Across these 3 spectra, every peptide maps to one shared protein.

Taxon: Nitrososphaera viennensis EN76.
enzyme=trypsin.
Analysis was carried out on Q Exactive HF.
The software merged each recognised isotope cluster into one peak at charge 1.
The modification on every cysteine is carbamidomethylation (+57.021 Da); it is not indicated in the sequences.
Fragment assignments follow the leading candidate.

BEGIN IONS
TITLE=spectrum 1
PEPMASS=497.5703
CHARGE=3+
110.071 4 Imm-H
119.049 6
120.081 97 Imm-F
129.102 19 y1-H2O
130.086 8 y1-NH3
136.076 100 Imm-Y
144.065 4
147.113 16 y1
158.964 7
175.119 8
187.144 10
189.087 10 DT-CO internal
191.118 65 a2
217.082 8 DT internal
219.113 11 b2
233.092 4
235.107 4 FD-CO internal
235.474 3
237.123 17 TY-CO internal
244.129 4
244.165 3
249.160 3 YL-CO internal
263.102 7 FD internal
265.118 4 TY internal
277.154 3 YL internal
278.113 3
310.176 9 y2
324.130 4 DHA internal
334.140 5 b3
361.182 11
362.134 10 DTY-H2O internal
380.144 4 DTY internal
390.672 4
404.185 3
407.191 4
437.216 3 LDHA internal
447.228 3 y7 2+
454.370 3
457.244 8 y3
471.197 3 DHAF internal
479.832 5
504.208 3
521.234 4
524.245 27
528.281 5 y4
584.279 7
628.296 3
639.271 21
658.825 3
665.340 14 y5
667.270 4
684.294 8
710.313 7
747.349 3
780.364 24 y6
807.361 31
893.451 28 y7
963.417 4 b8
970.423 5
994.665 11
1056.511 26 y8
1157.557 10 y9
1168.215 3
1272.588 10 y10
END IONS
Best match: AFDTYLDHAFYK (99%)

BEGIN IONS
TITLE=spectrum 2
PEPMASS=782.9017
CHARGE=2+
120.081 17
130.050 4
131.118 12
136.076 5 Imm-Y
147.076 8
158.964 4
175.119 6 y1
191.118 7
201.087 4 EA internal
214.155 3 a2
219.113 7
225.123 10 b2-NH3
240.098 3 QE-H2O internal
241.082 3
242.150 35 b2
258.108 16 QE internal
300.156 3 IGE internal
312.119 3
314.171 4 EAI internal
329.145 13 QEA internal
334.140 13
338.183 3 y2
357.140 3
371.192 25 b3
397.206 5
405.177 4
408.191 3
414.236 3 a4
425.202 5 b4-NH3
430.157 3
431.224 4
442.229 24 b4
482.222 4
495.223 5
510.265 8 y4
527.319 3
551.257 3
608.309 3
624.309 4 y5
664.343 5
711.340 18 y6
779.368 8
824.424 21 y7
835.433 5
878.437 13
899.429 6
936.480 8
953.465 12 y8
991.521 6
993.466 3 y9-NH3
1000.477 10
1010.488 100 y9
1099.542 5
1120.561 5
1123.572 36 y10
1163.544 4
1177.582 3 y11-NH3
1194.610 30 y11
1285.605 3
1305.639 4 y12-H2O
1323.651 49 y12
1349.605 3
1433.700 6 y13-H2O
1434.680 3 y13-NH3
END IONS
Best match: IQEAIGELSNTAYR (99%)

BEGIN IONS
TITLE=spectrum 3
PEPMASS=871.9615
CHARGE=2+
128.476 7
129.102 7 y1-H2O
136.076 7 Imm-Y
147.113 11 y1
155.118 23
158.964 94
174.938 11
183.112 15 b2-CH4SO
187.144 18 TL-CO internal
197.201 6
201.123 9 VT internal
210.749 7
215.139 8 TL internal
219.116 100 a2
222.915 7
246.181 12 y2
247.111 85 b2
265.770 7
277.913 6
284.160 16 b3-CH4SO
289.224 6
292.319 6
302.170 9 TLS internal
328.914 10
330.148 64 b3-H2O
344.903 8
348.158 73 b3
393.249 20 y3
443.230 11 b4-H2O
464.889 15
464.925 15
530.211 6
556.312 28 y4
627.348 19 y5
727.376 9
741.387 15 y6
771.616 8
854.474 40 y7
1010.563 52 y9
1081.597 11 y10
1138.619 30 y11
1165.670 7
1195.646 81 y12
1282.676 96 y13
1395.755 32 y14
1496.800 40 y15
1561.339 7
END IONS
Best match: M[+15.9949]VTLSGGAGVLNAYFVK (99%)

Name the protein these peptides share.
Archaeal A1A0-type ATP synthase, subunit C (atpC, A0A060HTY0).

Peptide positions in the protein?
MVTLSGGAGVLNAYFVK (82-98), AFDTYLDHAFYK (178-189), IQEAIGELSNTAYR (258-271).

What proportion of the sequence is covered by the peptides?
The peptides include 43 of the 353 residues of the protein (12%).